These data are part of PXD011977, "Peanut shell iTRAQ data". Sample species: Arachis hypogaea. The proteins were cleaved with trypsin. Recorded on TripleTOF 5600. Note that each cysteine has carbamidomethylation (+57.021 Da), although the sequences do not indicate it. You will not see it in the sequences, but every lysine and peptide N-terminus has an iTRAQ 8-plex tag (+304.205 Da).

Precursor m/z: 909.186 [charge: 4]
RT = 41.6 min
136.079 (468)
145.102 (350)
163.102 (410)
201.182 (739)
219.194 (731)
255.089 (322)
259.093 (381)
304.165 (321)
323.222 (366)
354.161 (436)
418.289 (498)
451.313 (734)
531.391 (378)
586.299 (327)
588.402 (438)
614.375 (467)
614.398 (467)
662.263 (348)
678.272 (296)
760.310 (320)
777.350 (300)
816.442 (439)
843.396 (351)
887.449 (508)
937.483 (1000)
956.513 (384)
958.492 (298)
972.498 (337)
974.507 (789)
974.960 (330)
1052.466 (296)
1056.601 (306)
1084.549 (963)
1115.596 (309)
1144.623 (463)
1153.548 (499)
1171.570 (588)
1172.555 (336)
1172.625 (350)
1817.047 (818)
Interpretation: TSLTDDFSPESSYNVVVLGEGSASASDYK - 90%
Chemical formula: C144[13C]14H245N37[15N]2O58
Theoretical neutral mass: 3632.7831 Da
Intensity explained: 42%
Bonds covered: 8 of 28
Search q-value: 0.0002
Observed mass: 3632.715 Da
Ion assignments: y1 451.313, y2 614.375, y4 816.442, y5 887.449, y6 974.507, b6 937.483, b7 1084.549, b8 1171.570, y6-H2O 956.513, y9-NH3 1172.555, y9-H2O(2+) 586.299, b8-H2O 1153.548, int. PESSYN 678.272, imm. Y 136.079